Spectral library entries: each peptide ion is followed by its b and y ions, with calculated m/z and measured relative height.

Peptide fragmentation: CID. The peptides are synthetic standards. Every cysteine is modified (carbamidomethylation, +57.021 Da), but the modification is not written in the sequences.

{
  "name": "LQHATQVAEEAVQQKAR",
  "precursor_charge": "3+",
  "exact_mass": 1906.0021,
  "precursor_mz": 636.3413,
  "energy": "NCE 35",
  "mz_array": [225.627,242.150,246.156,365.222,374.251,379.209,400.741,450.246,465.262,489.754,502.310,529.783,551.294,554.275,565.302,589.794,614.836,630.368,678.865,679.352,729.437,764.908,767.386,778.421,800.474,831.434,833.437,849.458,866.952,897.466,929.516,978.500,1058.559,1129.596],
  "intensity_array": [2,4,3,2,4,6,5,3,7,3,9,5,5,3,11,6,14,11,3,2,21,38,2,2,8,2,100,2,2,3,5,2,3,2],
  "ion": ["b4^2","b2","y2","y6^2","y3","b3","y7^2","b4","y8^2","b9^2","y4","y9^2","b5","b10^2","y10^2","b11^2","y11^2","y5","y12^2","b6","y6","y14^2","b14^2","b7","y7","b15^2","y15^2","b8","b16^2","y16^2","y8","b9","y9","y10"]
}

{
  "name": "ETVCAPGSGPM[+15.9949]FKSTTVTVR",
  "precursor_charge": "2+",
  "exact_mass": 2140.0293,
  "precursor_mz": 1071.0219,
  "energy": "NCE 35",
  "mz_array": [375.235,575.351,676.399,763.431,790.909,826.427,891.526,906.443,956.414,1006.501,1282.682,1339.704,1426.736,1483.757,1580.810,1651.847],
  "intensity_array": [9,5,9,36,100,27,14,32,14,18,9,18,5,5,64,5],
  "ion": ["y3","y5","y6","y7","y15^2","y16^2","y8","y17^2","b10","y19^2","y11","y12","y13","y14","y15","y16"]
}

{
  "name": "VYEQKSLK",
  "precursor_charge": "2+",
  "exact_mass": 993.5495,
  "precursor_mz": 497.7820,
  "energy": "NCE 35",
  "mz_array": [147.113,260.197,263.139,347.229,366.716,368.187,392.182,424.729,448.248,475.324,520.240,603.382,648.335,732.425,735.367,848.451,895.488],
  "intensity_array": [5,3,25,17,7,3,17,7,95,34,5,25,7,100,3,17,12],
  "ion": ["y1","y2","b2","y3","y6^2","b6^2","b3","b7^2","y7^2","y4","b4","y5","b5","y6","b6","b7","y7"]
}

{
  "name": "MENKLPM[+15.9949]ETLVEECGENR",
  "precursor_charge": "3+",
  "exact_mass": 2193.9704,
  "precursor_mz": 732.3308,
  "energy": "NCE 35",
  "mz_array": [261.090,289.162,357.186,375.133,382.653,418.204,447.175,475.226,495.225,496.709,503.228,545.749,553.251,602.291,603.775,616.312,635.257,651.825,668.296,713.365,716.347,741.814,764.299,780.868,790.340,846.882,860.883,889.394,893.342,910.930,953.915,967.951,989.443,992.410,1010.937,1032.472,1090.491,1105.494,1203.575,1206.542,1302.643,1335.584,1431.686],
  "intensity_array": [4,7,8,3,3,4,7,37,7,21,18,20,8,39,7,52,51,100,27,20,65,3,58,56,46,11,27,15,96,3,21,27,10,73,14,10,11,8,18,3,6,3,4],
  "ion": ["b2","y2","b6^2","b3","y6^2","y3","y7^2","y4","b8^2","y8^2","b4","b9^2","y9^2","b10^2","y10^2","b5","y5","b11^2","y11^2","b6","b12^2","y12^2","y6","b13^2","y13^2","y14^2","b14^2","b15^2","y7","y15^2","b16^2","y16^2","b8","y8","b17^2","y17^2","b9","y9","b10","y10","b11","y11","b12"]
}